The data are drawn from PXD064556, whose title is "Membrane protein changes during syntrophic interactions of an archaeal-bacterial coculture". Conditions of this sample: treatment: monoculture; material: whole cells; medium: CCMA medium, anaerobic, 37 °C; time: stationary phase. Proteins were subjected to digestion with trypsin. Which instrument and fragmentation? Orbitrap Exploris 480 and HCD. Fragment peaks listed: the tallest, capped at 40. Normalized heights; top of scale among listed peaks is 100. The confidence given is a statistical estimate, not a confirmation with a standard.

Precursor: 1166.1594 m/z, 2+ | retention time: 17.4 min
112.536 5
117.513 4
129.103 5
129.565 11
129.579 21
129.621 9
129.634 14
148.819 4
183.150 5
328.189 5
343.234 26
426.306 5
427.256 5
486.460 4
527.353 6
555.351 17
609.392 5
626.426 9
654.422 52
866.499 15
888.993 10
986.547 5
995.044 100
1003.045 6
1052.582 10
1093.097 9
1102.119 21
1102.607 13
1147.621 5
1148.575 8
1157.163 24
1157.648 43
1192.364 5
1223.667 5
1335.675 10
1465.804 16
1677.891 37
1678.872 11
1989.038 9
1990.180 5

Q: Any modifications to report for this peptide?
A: No modifications to list.

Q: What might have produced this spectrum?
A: KVVVEVPDKNGPIVRENDPVK
Estimated confidence: 0.99

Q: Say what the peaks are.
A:
129.10 → y1-H2O
328.19 → internal-VVE
343.23 → y3
426.31 → b4
427.26 → internal-VVVE
527.35 → a5
555.35 → b5
626.43 → a6
654.42 → b6
866.50 → b8
888.99 → y16 2+
986.55 → b18-NH3 2+
995.04 → b18 2+
1003.05 → y18 2+
1052.58 → y19 2+
1093.10 → b20 2+
1102.12 → y20 2+
1157.16 → parent-H2O 2+
1157.65 → parent-NH3 2+
1223.67 → y11
1465.80 → y13
1677.89 → y15
1989.04 → b18

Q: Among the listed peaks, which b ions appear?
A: b4, b5, b6, b8, b18 and b20.